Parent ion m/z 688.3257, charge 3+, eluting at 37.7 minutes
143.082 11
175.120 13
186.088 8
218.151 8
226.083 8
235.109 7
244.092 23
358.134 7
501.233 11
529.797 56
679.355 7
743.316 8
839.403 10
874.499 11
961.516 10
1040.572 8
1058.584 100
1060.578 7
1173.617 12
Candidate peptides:
- AADQGGQDFDPSTEDLIKR (fairly high)
Chemical formula: C86H135N25O34 | Precursor error: -2.4 ppm | Cleavages seen: 6 of 18 | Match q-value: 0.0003 | Measured neutral mass: 2061.955 Da | Residues the ladder does not order: D3-Q4, G5-F9, P11-S12, T13-K18
Fragment assignments:
mz,ion
175.120,y_1
874.499,y_7
1058.584,y_9
529.797,y_9++
1173.617,y_10
839.403,y_15++
143.082,b_2
1040.572,y_9-H2O
186.088,int QG
244.092,int DQ
358.134,int DQGG

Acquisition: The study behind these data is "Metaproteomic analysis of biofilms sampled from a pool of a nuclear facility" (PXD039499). Biofilms were scraped from the walls of a nuclear facility storage pool at four locations. Each sample was analysed once by metaproteomics to identify taxa and compare the functions of the two main genera. Sample details: organism: biofilm bacterial community (Sphingomonas, Caulobacter, Acidovorax); material: biofilm scraped from pool wall; setting: storage pool for radioactive materials in a nuclear facility. The digest was prepared with trypsin. Instrument for these spectra: Q Exactive HF.